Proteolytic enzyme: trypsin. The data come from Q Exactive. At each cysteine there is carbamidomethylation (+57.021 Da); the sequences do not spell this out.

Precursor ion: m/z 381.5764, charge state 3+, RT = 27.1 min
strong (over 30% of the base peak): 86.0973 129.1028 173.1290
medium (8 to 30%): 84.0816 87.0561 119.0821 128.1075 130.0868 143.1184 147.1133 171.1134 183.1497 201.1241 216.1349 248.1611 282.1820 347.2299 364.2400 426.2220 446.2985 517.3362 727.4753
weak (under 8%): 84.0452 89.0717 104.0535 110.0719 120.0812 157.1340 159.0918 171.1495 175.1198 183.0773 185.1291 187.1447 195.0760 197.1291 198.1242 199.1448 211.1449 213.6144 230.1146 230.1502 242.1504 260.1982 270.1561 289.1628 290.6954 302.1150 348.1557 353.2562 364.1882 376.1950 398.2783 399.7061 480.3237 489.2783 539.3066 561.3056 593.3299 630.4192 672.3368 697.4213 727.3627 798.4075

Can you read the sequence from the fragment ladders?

The 3+ precursor at m/z 381.5764 corresponds to a neutral mass of 1141.707 Da.

The y ions, taken from the C-terminus, build up from water plus a proton (19.018):
y1 147.1133: +128.0955 = K
y2 248.1611: +101.0478 = T
y3 347.2299: +99.0688 = V
y4 446.2985: +99.0686 = V
y5 517.3362: +71.0377 = A
y6 630.4192: +113.0830 = L/I
y7 727.4753: +97.0561 = P
Beyond the last y ion, up to the whole peptide (MH+): 415.24 = a gap that this step does not resolve

The b series is read from the N-terminus and starts from a proton (1.007):
b2 201.1241: +200.1168 = a gap that fits L/I + S, or T + V (order open)
b(n) 697.4213: +496.2972 = a gap that this step does not resolve

Across the two ladders, b 201.1241 to the complement of y 727.4753: 215.12 = a gap that fits K + S (order open)

Together the steps give {200.1168}{215.12}PLAVVTK, with each open stretch written as its mass. Each L may be isoleucine.

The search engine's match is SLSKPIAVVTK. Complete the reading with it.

200.1168 = SL (calculated 200.116)
215.12 = SK (calculated 215.127)
Peptide mass: 1141.707 Da (calculated).

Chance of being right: 99%
Interpreted peaks:
m/z 84.08: K-NH3 immonium
m/z 86.10: L/I immonium
m/z 129.10: y1-H2O
m/z 130.09: y1-NH3
m/z 143.12: int(AV-CO)
m/z 147.11: y1
m/z 157.13: int(IA-CO)
m/z 171.11: int(AV)
m/z 171.15: int(VV-CO)
m/z 173.13: a2
m/z 183.15: int(PI-CO)
m/z 185.13: int(IA)
m/z 198.12: int(SK-H2O)
m/z 199.14: int(VV)
m/z 201.12: b2
m/z 211.14: int(PI)
m/z 216.13: int(SK)
m/z 230.15: y2-H2O
m/z 248.16: y2
m/z 282.18: int(PIA)
m/z 347.23: y3
m/z 364.24: y7 2+
m/z 446.30: y4
m/z 517.34: y5
m/z 630.42: y6
m/z 697.42: b7
m/z 727.48: y7